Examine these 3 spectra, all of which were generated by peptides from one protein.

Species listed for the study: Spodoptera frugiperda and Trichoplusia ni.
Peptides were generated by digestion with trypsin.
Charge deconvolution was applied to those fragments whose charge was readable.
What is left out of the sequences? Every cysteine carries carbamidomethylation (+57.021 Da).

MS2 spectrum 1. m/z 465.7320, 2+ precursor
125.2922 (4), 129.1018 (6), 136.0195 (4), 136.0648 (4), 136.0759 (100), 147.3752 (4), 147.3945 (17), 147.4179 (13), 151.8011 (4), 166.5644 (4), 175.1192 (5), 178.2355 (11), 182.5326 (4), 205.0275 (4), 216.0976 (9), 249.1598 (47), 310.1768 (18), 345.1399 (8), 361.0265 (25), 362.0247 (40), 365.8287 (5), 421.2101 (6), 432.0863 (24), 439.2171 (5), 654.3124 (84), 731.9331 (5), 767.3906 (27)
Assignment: YLSQEYK
How sure: strong
Peaks accounted for: y1-H2O+ (129.1018), Imm-Y (136.0759), int(SQ) (216.0976), a2+ (249.1598), y2+ (310.1768), int(SQE) (345.1399), y3-H2O+ (421.2101), y3+ (439.2171), y5+ (654.3124), y6+ (767.3906)

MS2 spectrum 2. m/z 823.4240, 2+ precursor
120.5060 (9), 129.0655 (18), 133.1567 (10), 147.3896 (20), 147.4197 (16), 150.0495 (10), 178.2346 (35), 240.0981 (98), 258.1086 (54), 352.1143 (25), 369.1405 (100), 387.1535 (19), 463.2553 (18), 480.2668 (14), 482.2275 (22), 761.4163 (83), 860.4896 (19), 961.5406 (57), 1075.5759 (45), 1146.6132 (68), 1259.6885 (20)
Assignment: EQELANTVGQLNTTK
How sure: very strong
Peaks accounted for: b2-H2O+ (240.0981), b2+ (258.1086), b3-H2O+ (369.1405), b3+ (387.1535), y4+ (463.2553), b4-H2O+ (482.2275), y7+ (761.4163), y8+ (860.4896), y9+ (961.5406), y10+ (1075.5759), y11+ (1146.6132), y12+ (1259.6885)

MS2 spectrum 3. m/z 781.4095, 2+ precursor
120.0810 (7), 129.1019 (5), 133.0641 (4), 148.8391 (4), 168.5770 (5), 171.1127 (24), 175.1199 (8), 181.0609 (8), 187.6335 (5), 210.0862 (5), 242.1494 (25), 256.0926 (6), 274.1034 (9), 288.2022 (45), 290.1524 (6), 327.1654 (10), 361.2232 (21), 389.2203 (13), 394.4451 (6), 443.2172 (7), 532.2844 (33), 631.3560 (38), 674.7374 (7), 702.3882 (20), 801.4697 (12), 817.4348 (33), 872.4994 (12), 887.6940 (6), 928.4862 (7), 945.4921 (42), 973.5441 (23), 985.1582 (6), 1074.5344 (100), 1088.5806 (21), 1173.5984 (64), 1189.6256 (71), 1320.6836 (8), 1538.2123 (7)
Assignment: VAAFVEQWVSGAAAR
How sure: very strong
Peaks accounted for: Imm-F (120.0810), b2+ (171.1127), y1+ (175.1199), b3+ (242.1494), int(AAF) (290.1524), a4+ (361.2232), b4+ (389.2203), y6+ (532.2844), y7+ (631.3560), y8+ (817.4348), y9+ (945.4921), y10+ (1074.5344), y11+ (1173.5984), y12+ (1320.6836)

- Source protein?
  LOW QUALITY PROTEIN: kinesin-like protein Klp61F (LOC113501832, A0A7E5WE16, Trichoplusia ni).

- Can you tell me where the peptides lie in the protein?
  EQELANTVGQLNTTK (445-459), VAAFVEQWVSGAAAR (660-674), YLSQEYK (995-1001).

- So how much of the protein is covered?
  Together they cover 37 out of 1135 residues (3%).